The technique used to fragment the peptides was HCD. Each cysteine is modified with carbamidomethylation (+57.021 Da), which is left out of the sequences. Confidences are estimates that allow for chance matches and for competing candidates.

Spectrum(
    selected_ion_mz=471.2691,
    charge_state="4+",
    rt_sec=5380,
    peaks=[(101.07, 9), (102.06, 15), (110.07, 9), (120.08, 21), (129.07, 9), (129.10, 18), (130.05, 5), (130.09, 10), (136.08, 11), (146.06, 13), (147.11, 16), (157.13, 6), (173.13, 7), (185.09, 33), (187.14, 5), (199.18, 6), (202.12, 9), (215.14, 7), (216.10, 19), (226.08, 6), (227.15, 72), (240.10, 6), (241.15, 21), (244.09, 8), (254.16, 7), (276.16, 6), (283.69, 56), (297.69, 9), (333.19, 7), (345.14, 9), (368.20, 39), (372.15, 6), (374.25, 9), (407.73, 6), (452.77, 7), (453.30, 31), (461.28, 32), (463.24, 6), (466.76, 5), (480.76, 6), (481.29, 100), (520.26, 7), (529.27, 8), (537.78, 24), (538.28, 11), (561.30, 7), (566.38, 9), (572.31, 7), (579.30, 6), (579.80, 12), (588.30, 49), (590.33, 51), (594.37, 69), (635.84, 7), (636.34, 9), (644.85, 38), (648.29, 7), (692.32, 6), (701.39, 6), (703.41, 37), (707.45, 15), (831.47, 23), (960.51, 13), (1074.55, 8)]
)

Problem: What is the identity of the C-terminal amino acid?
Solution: Lysine [K].

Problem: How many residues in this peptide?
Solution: The peptide has 16 residues.

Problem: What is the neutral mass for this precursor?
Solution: Result 1881.047 Da; calc: (m/z − 1.00728) × 4.

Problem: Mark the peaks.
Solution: imm Q at 101.07, imm E at 102.06, y1-18 at 129.10, y1-17 at 130.09, y1 at 147.11, internal LT-28 at 187.14, internal LT at 215.14, internal TN at 216.10, internal NE-18 at 226.08, b4^2 at 241.15, internal NE at 244.09, b2 at 254.16, b5^2 at 297.69, internal TNE at 345.14, b3 at 368.20, internal NEQ at 372.15, y3 at 374.25, y7-17^2 at 407.73, b8-18^2 at 452.77, a4 at 453.30, y4 at 461.28, p-18^4 at 466.76, y8^2 at 480.76, b4 at 481.29, y9-17^2 at 529.27, y9^2 at 537.78, a5 at 566.38, y5-18 at 572.31, y10-18^2 at 579.30, y10-17^2 at 579.80, y10^2 at 588.30, y5 at 590.33, b5 at 594.37, y11-18^2 at 635.84, y11-17^2 at 636.34, y11^2 at 644.85, y12^2 at 701.39, y6 at 703.41, b6 at 707.45, y7 at 831.47, y8 at 960.51, y9 at 1074.55

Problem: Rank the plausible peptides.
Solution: PRNILLTNEQLESARK - very high

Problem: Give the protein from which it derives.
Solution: Sideroflexin-1 (SFXN1, Q9H9B4), residues 34 to 49.

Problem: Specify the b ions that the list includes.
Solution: b2, b3, b4, b5 and b6.

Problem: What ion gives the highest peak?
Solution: Peak at m/z 481.29, assigned b4: the first 4 residues (PRNI), charge 1+.

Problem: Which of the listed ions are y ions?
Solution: y1, y3, y4, y5, y6, y7, y8, y9, y10, y11 and y12.